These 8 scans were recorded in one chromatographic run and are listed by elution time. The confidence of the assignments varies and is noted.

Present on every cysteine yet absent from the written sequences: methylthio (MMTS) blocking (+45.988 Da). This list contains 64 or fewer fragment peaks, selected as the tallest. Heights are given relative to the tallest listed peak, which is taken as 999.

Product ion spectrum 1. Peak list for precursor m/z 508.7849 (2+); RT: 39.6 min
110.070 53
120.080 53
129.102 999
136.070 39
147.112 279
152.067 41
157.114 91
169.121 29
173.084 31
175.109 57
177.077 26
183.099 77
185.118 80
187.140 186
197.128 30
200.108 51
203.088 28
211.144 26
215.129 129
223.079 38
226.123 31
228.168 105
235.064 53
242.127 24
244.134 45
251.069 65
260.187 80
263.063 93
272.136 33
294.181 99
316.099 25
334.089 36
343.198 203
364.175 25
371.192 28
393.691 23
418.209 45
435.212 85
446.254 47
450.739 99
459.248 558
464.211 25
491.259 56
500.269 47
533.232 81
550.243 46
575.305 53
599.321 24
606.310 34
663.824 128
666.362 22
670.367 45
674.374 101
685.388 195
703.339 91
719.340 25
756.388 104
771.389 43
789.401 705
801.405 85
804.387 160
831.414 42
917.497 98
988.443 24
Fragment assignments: y1 at 147.112, y4 at 446.254, y5 at 575.305, y6 at 674.374, y7 at 789.401, y8 at 917.497, y8 2+ at 459.248, b2 at 228.168, b3 at 343.198, y1-H2O at 129.102, y7-H2O at 771.389, y8-NH3 2+ at 450.739, b2-NH3 at 211.144, prec-NH3 2+ at 500.269
Peptide: VKDVEDAIK
Confidence: 95%
Elemental formula: C44H77N11O16
Intensity explained: 53%
From protein: BAG domain-containing protein (HPBE_LOCUS782, A0A183F3N9)
Measured neutral mass: 1015.555 Da

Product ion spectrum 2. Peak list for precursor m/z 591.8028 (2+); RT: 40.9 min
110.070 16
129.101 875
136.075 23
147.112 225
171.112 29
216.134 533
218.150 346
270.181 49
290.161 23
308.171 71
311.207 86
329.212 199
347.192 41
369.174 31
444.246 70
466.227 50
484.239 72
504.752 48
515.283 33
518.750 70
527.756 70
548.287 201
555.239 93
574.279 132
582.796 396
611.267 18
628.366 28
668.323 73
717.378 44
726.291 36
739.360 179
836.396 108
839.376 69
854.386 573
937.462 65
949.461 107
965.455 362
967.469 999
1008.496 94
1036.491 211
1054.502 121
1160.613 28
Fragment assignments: none made
Peptide: no peptide assigned
Measured neutral mass: 1181.591 Da

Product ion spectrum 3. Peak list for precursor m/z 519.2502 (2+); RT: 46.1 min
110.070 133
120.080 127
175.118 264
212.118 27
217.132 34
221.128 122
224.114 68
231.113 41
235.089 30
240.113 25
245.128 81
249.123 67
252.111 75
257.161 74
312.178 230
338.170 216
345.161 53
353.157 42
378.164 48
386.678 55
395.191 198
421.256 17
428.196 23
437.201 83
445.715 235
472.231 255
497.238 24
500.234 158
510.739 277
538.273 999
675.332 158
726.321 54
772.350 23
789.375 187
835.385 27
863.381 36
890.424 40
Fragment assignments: none made
Peptide: unassigned
Measured neutral mass: 1036.486 Da

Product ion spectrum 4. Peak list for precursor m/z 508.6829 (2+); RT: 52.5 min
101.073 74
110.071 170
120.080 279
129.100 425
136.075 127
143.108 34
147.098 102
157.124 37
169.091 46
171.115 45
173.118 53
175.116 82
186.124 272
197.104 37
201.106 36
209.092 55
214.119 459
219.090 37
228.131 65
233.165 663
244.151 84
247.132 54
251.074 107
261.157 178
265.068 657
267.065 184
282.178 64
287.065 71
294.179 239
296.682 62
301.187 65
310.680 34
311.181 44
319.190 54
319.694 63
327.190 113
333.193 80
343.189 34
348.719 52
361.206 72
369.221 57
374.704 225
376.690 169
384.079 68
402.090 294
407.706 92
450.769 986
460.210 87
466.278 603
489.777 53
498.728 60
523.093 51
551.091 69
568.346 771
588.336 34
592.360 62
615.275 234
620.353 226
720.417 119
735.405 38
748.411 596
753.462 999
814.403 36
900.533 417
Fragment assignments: y1 at 175.116, y3 at 369.221, y4 at 466.278, y5 at 615.275, b3 at 402.090, b4 at 551.091, b3-H2O at 384.079, a4 at 523.093, immonium H at 110.071
Peptide: CDHCPPPR
Confidence: 55%
Measured neutral mass: 1015.351 Da

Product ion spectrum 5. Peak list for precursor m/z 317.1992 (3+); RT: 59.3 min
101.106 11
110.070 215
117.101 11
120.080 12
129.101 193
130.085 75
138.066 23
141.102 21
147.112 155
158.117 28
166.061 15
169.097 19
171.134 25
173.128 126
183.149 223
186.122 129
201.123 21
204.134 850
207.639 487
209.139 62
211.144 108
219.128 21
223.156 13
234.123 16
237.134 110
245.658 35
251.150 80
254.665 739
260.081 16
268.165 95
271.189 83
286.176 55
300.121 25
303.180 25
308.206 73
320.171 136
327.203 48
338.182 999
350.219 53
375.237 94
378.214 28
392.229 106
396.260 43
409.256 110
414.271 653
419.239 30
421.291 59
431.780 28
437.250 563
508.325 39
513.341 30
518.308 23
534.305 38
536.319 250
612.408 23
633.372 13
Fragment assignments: none made
Peptide: unassigned
Measured neutral mass: 948.576 Da

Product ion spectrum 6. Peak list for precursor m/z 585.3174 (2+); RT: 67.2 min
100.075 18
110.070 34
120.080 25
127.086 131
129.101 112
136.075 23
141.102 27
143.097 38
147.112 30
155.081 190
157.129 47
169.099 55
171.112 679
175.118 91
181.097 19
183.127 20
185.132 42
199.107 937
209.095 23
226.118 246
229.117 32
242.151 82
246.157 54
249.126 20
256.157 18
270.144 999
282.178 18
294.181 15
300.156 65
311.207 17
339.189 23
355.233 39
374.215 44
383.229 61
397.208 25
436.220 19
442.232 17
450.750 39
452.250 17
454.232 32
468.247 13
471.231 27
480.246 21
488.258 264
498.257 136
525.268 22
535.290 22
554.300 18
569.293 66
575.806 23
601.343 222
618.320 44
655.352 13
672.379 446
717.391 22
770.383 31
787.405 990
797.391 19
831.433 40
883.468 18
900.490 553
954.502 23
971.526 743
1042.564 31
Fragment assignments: y1 at 175.118, y9 at 787.405, y10 at 900.490, y10 2+ at 450.750, y11 at 971.526, b2 at 199.107, b3 at 270.144, b4 at 383.229, y7-H2O at 655.352, y9-NH3 at 770.383, y10-NH3 at 883.468, y10-NH3 2+ at 442.232, y11-NH3 at 954.502, b2-H2O at 181.097, a2 at 171.112, a3 at 242.151, a4 at 355.233, internal GP-CO at 127.086, internal PA-CO at 141.102, internal GP at 155.081, internal PA at 169.099
Peptide: TPALGGSGGPSLR
Confidence: 80%
Measured neutral mass: 1168.620 Da

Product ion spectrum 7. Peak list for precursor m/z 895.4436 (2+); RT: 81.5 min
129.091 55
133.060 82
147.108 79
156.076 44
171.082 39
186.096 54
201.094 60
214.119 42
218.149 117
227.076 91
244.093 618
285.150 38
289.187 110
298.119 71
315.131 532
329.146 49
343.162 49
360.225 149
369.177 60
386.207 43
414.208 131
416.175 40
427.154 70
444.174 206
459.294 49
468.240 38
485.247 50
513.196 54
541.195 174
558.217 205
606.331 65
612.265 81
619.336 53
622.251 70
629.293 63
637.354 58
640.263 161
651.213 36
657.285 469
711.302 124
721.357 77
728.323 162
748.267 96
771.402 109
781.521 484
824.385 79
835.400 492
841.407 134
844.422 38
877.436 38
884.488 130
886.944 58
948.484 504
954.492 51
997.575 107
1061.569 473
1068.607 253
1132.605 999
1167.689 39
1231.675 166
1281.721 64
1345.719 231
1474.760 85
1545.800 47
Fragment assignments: none made
Peptide: no peptide assigned
Measured neutral mass: 1788.873 Da

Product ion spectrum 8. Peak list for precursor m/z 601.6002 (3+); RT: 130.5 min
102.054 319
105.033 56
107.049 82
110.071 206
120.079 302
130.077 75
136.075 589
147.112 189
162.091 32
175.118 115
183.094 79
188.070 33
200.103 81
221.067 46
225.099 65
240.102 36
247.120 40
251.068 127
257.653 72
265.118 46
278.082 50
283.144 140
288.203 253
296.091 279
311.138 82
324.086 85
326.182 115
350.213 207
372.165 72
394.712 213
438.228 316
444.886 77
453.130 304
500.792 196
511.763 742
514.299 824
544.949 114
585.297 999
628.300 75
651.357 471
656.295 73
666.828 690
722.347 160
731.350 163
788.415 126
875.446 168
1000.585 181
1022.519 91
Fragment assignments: none made
Peptide: unknown
Measured neutral mass: 1801.779 Da

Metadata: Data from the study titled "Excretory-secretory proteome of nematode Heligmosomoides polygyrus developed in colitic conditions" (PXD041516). Species: Heligmosomoides polygyrus bakeri. Recorded for this sample: material: excretory-secretory products; time: L4 stage (6 days post infection). Protease for the digest: trypsin. The experiment used LTQ Orbitrap Elite as its mass spectrometer.